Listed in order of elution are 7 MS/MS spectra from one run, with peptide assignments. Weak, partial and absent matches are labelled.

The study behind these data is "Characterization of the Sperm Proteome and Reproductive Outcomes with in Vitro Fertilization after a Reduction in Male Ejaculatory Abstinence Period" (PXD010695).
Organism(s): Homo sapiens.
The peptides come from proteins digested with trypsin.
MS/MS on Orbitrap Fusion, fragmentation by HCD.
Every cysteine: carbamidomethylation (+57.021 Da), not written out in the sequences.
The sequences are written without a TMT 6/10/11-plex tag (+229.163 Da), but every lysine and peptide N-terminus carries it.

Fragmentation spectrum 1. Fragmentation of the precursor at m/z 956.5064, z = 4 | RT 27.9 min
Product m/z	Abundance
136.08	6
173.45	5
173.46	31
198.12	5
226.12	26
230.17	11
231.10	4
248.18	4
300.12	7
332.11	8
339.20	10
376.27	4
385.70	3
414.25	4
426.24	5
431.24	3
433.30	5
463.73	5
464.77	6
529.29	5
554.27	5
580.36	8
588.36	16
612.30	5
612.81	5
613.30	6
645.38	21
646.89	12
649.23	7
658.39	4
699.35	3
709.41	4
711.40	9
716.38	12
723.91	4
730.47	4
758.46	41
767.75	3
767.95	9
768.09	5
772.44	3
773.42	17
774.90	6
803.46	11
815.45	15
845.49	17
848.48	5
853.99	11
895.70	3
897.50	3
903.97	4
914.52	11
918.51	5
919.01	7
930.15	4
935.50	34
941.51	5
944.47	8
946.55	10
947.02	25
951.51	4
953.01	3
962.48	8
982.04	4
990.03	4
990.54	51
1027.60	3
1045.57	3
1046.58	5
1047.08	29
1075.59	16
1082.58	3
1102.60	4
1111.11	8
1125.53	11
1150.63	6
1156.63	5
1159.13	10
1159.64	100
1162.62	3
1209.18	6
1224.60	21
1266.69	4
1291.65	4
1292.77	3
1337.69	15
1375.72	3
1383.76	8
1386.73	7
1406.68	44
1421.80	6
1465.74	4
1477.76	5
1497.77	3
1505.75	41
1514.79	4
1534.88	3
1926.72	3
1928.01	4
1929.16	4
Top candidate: STGIGISTESEDVPQLSGETAIEKPEEFGK, 99%
Error: -1.7 ppm
Bonds covered: 25 of 29
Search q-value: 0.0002
Assigned peaks:
| m/z | ion |
|---|---|
| 198.12 | internal-PQ-CO |
| 226.12 | internal-PQ |
| 230.17 | intact tag |
| 231.10 | internal-TE |
| 332.11 | internal-SED |
| 339.20 | internal-PQL |
| 376.27 | y1 |
| 426.24 | internal-PQLS |
| 433.30 | y2 |
| 580.36 | y3 |
| 588.36 | b4 |
| 612.30 | internal-PQLSGE |
| 645.38 | b5 |
| 646.89 | y7++ |
| 709.41 | y4 |
| 711.40 | y8++ |
| 730.47 | a6 |
| 758.46 | b6 |
| 767.95 | y9++ |
| 773.42 | y17+++ |
| 803.46 | y10++ |
| 845.49 | b7 |
| 853.99 | y11++ |
| 918.51 | y12++ |
| 919.01 | y12++ iso1 |
| 935.50 | y6 |
| 946.55 | b8 |
| 947.02 | y13++ |
| 990.54 | y14++ |
| 1047.08 | y15++ |
| 1075.59 | b9 |
| 1102.60 | y16-NH3++ |
| 1111.11 | y16++ |
| 1150.63 | y17-H2O++ |
| 1159.64 | y17++ |
| 1162.62 | b10 |
| 1209.18 | y18++ |
| 1266.69 | y19++ |
| 1291.65 | b11 |
| 1292.77 | y7 |
| 1406.68 | b12 |
| 1421.80 | y8 |
| 1477.76 | a13 |
| 1505.75 | b13 |
| 1534.88 | y9 |

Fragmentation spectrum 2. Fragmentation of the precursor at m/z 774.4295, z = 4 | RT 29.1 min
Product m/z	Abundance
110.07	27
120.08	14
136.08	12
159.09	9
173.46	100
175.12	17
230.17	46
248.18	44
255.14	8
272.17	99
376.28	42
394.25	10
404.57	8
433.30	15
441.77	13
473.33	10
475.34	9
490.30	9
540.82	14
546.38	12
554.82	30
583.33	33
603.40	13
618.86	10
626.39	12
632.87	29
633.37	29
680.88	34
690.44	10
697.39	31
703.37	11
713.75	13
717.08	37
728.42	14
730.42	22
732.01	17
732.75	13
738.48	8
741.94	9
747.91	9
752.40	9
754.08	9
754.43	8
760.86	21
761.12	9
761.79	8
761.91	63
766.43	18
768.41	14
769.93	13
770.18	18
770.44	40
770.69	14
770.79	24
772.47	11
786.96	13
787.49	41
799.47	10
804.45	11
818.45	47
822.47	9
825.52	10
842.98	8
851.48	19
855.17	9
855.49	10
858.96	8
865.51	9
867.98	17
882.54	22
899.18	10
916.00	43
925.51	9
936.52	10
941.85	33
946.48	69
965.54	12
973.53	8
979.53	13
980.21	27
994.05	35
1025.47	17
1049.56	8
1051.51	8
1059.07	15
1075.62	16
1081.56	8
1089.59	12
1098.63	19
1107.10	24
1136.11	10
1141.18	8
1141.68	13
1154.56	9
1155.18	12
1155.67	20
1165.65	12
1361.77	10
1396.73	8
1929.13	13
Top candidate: RAPLASGPEGVEELVGKPAFVMEPR, 99%
Error: -5.2 ppm
Bonds covered: 15 of 24
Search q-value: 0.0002
Assigned peaks:
| m/z | ion |
|---|---|
| 120.08 | imm F |
| 175.12 | y1 |
| 230.17 | intact tag |
| 255.14 | y2-NH3 |
| 272.17 | y2 |
| 441.77 | b7++ |
| 490.30 | b8++ |
| 554.82 | b9++ |
| 583.33 | b10++ |
| 632.87 | b11++ |
| 633.37 | b11++ iso1 |
| 680.88 | y10++ |
| 697.39 | b12++ |
| 717.08 | b17+++ |
| 730.42 | y11++ |
| 738.48 | b5 |
| 761.91 | b13++ |
| 769.93 | prec-H2O++++ |
| 770.18 | prec-NH3++++ |
| 786.96 | y12++ |
| 818.45 | b14++ |
| 825.52 | b6 |
| 842.98 | y13-NH3++ |
| 851.48 | y13++ |
| 855.17 | b21+++ |
| 865.51 | b7-NH3 |
| 867.98 | b15++ |
| 882.54 | b7 |
| 916.00 | y14++ |
| 941.85 | b23+++ |
| 946.48 | y8 |
| 965.54 | y15++ |
| 994.05 | y16++ |
| 1049.56 | y17-H2O++ |
| 1107.10 | y18++ |
| 1165.65 | b10 |

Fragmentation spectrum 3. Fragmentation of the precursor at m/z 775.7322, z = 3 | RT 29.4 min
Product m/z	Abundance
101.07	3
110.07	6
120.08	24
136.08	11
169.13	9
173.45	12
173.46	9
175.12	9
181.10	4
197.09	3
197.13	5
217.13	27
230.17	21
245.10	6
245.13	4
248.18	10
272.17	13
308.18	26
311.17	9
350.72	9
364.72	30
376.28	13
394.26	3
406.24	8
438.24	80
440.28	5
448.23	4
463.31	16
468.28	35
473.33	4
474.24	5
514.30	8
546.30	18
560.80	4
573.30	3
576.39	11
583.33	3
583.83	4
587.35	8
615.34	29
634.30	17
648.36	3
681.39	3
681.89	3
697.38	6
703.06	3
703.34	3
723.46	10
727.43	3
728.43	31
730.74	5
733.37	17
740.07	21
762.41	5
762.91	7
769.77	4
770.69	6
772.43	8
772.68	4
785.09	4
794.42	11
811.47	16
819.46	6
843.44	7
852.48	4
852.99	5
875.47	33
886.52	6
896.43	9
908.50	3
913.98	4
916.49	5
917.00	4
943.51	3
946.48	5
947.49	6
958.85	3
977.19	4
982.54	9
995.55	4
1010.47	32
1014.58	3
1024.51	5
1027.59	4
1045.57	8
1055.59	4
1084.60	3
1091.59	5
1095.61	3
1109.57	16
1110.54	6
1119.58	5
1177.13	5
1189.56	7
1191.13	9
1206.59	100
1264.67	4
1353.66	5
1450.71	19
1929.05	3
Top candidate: THFLM[Oxidation]PFPVNYVGECIR, 99%
Error: +4.3 ppm
Bonds covered: 12 of 16
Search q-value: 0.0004
Assigned peaks:
| m/z | ion |
|---|---|
| 110.07 | imm H |
| 120.08 | imm F |
| 136.08 | imm Y |
| 169.13 | internal-PV-CO |
| 175.12 | y1 |
| 197.13 | internal-PV |
| 217.13 | internal-PF-CO |
| 230.17 | intact tag |
| 245.10 | internal-M[Oxidation]P |
| 245.13 | internal-PF |
| 308.18 | b3++ |
| 311.17 | internal-PVN |
| 364.72 | b4++ |
| 438.24 | b5++ |
| 440.28 | a2 |
| 448.23 | y3 |
| 468.28 | b2 |
| 474.24 | internal-PVNY |
| 573.30 | internal-PVNYV |
| 587.35 | a3 |
| 615.34 | b3 |
| 634.30 | y5 |
| 728.43 | b4 |
| 733.37 | y6 |
| 811.47 | b5-CH4SO |
| 875.47 | b5 |
| 896.43 | y7 |
| 1010.47 | y8 |
| 1055.59 | b7-CH4SO |
| 1091.59 | a7 |
| 1119.58 | b7 |
| 1189.56 | y10-NH3 |
| 1206.59 | y10 |
| 1353.66 | y11 |
| 1450.71 | y12 |

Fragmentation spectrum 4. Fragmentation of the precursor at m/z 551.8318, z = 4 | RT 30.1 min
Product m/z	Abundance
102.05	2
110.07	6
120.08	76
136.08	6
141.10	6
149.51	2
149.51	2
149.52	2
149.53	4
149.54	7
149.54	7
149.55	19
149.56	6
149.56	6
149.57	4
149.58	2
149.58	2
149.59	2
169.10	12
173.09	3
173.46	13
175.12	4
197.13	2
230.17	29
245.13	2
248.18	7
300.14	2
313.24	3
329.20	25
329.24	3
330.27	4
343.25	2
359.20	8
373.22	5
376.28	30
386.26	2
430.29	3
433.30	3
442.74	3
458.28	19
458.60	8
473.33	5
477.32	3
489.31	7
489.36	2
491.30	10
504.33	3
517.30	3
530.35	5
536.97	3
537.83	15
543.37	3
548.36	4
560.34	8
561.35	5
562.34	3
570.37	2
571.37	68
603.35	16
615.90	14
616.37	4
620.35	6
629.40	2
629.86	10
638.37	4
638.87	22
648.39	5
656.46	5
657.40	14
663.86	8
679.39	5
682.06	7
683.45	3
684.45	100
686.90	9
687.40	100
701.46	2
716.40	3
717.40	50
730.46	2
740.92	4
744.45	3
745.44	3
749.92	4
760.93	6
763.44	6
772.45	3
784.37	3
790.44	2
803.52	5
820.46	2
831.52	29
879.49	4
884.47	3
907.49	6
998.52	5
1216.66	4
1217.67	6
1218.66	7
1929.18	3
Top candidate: EVLLFPAMKPEDK, 98%
Error: +3.9 ppm
Bonds covered: 11 of 12
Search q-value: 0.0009
Assigned peaks:
| m/z | ion |
|---|---|
| 102.05 | imm E |
| 120.08 | imm F |
| 141.10 | internal-PA-CO |
| 169.10 | internal-PA |
| 230.17 | intact tag |
| 245.13 | internal-FP |
| 300.14 | internal-PAM |
| 359.20 | y4++ |
| 376.28 | y1 |
| 430.29 | a2 |
| 458.28 | b2 |
| 458.60 | y8+++ |
| 489.31 | internal-MK |
| 491.30 | y2 |
| 537.83 | y5++ |
| 543.37 | a3 |
| 560.34 | internal-AMK |
| 571.37 | b3 |
| 603.35 | y6++ |
| 620.35 | y3 |
| 638.87 | y7++ |
| 656.46 | a4 |
| 657.40 | internal-PAMK |
| 684.45 | b4 |
| 687.40 | y8++ |
| 717.40 | y4 |
| 744.45 | b9++ |
| 760.93 | y9++ |
| 803.52 | a5 |
| 831.52 | b5 |

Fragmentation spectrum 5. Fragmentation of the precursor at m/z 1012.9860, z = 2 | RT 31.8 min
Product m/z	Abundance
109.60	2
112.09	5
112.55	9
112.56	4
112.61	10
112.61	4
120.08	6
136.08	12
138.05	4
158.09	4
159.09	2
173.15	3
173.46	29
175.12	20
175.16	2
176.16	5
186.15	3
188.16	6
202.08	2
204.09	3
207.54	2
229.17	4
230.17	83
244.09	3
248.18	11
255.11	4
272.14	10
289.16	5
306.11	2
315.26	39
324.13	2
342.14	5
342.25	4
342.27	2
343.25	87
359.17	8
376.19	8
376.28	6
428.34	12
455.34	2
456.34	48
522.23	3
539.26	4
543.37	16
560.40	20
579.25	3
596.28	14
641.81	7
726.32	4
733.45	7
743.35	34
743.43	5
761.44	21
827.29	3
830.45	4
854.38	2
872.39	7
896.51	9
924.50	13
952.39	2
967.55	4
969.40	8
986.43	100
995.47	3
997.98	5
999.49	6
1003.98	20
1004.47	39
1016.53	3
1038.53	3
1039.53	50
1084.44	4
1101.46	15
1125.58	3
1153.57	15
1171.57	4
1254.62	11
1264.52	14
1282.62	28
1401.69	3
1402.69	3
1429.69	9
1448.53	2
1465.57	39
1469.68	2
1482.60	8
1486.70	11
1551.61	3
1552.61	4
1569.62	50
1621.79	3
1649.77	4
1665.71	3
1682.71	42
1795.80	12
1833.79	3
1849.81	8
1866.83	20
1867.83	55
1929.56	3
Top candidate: unknown

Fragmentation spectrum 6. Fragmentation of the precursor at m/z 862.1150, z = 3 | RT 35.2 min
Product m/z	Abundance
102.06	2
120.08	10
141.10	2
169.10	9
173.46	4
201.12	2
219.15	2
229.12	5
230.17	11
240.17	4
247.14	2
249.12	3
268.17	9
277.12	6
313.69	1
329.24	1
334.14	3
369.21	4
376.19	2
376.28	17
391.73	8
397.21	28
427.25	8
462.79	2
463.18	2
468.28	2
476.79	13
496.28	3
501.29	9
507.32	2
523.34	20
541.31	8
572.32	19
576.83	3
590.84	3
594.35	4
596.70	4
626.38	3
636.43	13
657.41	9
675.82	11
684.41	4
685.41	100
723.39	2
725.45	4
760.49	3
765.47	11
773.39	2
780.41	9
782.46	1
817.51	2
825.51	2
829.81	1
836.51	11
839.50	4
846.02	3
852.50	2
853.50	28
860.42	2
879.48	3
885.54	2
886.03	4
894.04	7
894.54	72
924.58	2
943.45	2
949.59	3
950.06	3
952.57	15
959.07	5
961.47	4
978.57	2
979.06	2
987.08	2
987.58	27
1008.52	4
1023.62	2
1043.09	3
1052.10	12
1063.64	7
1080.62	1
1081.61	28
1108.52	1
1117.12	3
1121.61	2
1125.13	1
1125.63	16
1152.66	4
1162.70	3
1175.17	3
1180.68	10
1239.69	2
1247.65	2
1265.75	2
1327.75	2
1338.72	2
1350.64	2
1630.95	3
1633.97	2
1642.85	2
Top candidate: ELGEDSTFGNALIEVGESMK, 90%
Error: +3.4 ppm
Bonds covered: 12 of 19
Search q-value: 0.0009
Assigned peaks:
| m/z | ion |
|---|---|
| 102.06 | imm E |
| 120.08 | imm F |
| 230.17 | intact tag |
| 376.28 | y1 |
| 507.32 | y2 |
| 594.35 | y3 |
| 723.39 | y4 |
| 773.39 | b5 |
| 780.41 | y5 |
| 860.42 | b6 |
| 879.48 | y6 |
| 943.45 | b7-H2O |
| 961.47 | b7 |
| 1008.52 | y7 |
| 1121.61 | y8 |
| 1350.64 | b11 |

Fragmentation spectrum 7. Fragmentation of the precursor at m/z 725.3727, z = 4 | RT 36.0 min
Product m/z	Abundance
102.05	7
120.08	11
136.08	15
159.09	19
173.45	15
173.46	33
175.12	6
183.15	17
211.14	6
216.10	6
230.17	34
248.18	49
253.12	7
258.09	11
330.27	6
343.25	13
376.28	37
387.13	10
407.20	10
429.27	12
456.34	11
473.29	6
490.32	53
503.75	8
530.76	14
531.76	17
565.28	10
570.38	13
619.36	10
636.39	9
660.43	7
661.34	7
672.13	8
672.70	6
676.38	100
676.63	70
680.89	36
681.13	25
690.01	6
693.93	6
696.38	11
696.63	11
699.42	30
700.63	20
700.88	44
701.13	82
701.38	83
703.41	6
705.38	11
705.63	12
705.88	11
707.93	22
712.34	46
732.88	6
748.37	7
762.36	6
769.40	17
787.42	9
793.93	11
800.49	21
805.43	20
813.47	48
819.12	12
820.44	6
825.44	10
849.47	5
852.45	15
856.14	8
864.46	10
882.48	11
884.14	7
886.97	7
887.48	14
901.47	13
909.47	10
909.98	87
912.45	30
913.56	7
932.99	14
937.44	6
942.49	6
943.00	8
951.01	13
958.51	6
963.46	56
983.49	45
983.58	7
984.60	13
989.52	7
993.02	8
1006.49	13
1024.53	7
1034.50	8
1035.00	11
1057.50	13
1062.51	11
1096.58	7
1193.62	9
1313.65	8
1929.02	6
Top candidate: unidentified